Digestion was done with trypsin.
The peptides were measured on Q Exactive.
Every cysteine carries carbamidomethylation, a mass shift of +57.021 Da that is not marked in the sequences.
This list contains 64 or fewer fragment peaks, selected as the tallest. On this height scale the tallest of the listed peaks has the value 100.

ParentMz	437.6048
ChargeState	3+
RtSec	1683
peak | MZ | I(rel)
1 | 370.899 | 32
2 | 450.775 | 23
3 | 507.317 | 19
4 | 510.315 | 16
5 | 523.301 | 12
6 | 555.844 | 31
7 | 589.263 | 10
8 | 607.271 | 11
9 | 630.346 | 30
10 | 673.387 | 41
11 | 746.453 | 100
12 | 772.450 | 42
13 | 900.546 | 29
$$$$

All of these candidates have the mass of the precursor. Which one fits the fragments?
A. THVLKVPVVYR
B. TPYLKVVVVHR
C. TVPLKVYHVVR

It's C: TVPLKVYHVVR.

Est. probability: 99%
Peak assignments:
772.450: y6
673.387: y5
370.899: y9^3+
555.844: y9^2+
900.546: y7
450.775: y7^2+
507.317: y8^2+
510.315: y4